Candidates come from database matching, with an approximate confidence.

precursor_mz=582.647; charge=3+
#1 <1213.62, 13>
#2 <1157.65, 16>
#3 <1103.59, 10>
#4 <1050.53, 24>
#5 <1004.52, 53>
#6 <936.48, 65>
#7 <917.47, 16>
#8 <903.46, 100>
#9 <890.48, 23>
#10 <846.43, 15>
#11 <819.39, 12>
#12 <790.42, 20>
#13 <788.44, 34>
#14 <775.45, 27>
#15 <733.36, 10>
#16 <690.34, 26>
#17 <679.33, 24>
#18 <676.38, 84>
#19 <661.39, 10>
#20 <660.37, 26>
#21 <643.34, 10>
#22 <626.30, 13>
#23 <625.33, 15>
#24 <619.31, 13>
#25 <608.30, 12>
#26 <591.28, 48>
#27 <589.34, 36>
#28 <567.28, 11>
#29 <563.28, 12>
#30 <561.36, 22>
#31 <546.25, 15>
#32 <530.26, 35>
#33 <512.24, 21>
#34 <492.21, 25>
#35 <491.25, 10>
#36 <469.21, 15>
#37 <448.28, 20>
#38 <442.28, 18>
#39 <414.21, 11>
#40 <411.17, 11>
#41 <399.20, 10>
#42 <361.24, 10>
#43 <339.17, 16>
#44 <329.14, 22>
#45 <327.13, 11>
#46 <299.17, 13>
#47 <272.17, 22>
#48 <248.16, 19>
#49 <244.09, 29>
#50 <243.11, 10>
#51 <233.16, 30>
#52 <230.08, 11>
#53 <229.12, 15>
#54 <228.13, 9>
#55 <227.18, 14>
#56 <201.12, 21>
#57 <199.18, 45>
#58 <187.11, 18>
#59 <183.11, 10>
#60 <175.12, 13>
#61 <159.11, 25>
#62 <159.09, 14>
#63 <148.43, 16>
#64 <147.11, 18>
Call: SVQNTLVNDVDLSLTK - very high, 99%
Mods: none
Molecular formula: C74H128N20O28
Calculated monoisotopic mass: 1744.9207 Da
Share of listed intensity explained: 31%
Bond coverage: 12 of 15
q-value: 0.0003
Measured neutral mass: 1744.919 Da
Specificity: one end was not made by the enzyme
What each peak is: 147.11 y1, 248.16 y2, 361.24 y3, 448.28 y4, 561.36 y5, 676.38 y6, 775.45 y7, 890.48 y8, 1004.52 y9, 1103.59 y10, 187.11 b2, 530.26 b5, 643.34 b6, 512.24 b5-H2O, 625.33 b6-H2O, 159.11 a2, 329.14 internal VND

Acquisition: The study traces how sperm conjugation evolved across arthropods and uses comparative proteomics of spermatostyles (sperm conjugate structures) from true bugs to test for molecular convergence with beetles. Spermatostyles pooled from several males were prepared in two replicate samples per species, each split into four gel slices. Recorded for this sample: organism: Cuerna striata; material: spermatostyles (pooled from several males); extract: SDS-PAGE gel slice, in-gel tryptic digest; fraction: gel slice 4. The digest was prepared with trypsin. What were the spectra measured on? Orbitrap Fusion Lumos.